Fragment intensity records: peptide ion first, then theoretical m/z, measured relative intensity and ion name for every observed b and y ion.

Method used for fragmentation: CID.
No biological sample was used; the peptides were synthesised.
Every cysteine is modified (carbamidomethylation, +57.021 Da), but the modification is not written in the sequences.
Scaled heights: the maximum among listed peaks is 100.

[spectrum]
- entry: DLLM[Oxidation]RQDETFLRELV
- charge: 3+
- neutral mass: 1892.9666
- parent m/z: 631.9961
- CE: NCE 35
Product m/z & intensity % & Annotation \\
229.118 & 2 & b2+ \\
231.170 & 1 & y2+ \\
315.203 & 1 & y5++ \\
323.173 & 1 & b5++ \\
342.202 & 2 & b3+ \\
360.213 & 1 & y3+ \\
387.202 & 1 & b6++ \\
388.737 & 3 & y6++ \\
439.261 & 2 & y7++ \\
444.716 & 3 & b7++ \\
489.238 & 3 & b4+ \\
509.237 & 12 & b8++ \\
516.314 & 10 & y4+ \\
559.761 & 17 & b9++ \\
629.398 & 1 & y5+ \\
645.339 & 1 & b5+ \\
689.837 & 9 & b11++ \\
703.375 & 3 & y11++ \\
767.888 & 13 & b12++ \\
773.397 & 2 & b6+ \\
776.466 & 14 & y6+ \\
776.893 & 14 & y12++ \\
832.409 & 69 & b13++ \\
833.435 & 25 & y13++ \\
877.514 & 6 & y7+ \\
888.951 & 100 & b14++ \\
889.977 & 22 & y14++ \\
1006.557 & 1 & y8+ \\
1017.467 & 3 & b8+ \\
1118.515 & 2 & b9+ \\
1121.584 & 1 & y9+ \\
1265.583 & 1 & b10+ \\

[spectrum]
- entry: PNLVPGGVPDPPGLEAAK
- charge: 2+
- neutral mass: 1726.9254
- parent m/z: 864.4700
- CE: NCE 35
Product m/z & intensity % & Annotation \\
289.187 & 1 & y3+ \\
325.187 & 17 & b3+ \\
418.230 & 1 & y4+ \\
424.255 & 26 & b4+ \\
449.237 & 1 & y9++ \\
497.764 & 1 & y10++ \\
521.308 & 1 & b5+ \\
531.314 & 1 & y5+ \\
547.298 & 1 & y11++ \\
578.330 & 1 & b6+ \\
588.335 & 1 & y6+ \\
635.351 & 1 & b7+ \\
652.846 & 7 & y14++ \\
685.388 & 1 & y7+ \\
702.380 & 2 & y15++ \\
734.420 & 20 & b8+ \\
758.922 & 1 & y16++ \\
782.441 & 77 & y8+ \\
815.944 & 1 & y17++ \\
897.468 & 1 & y9+ \\
946.499 & 40 & b10+ \\
994.520 & 25 & y10+ \\
1043.552 & 1 & b11+ \\
1093.589 & 1 & y11+ \\
1150.610 & 1 & y12+ \\
1197.626 & 1 & b13+ \\
1207.632 & 2 & y13+ \\
1304.684 & 100 & y14+ \\
1310.710 & 1 & b14+ \\
1403.753 & 2 & y15+ \\
1439.753 & 1 & b15+ \\
1510.790 & 1 & b16+ \\
1516.837 & 1 & y16+ \\
1581.827 & 1 & b17+ \\

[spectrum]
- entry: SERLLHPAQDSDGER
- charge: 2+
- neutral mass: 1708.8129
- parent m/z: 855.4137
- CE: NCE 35
Product m/z & intensity % & Annotation \\
304.162 & 1 & y2+ \\
361.183 & 87 & y3+ \\
373.183 & 7 & b3+ \\
439.186 & 1 & y8++ \\
476.210 & 2 & y4+ \\
486.267 & 3 & b4+ \\
516.783 & 1 & b9++ \\
556.242 & 1 & y10++ \\
563.242 & 78 & y5+ \\
574.296 & 1 & b10++ \\
599.351 & 6 & b5+ \\
617.812 & 1 & b11++ \\
669.326 & 10 & y12++ \\
675.326 & 3 & b12++ \\
678.269 & 5 & y6+ \\
736.410 & 48 & b6+ \\
747.376 & 53 & y13++ \\
768.358 & 9 & b14++ \\
806.328 & 7 & y7+ \\
811.898 & 15 & y14++ \\
833.463 & 11 & b7+ \\
877.365 & 3 & y8+ \\
904.500 & 4 & b8+ \\
974.417 & 42 & y9+ \\
1032.558 & 5 & b9+ \\
1111.476 & 15 & y10+ \\
1147.585 & 95 & b10+ \\
1224.560 & 6 & y11+ \\
1234.617 & 1 & b11+ \\
1337.644 & 11 & y12+ \\
1349.644 & 100 & b12+ \\
1406.666 & 1 & b13+ \\
1535.708 & 13 & b14+ \\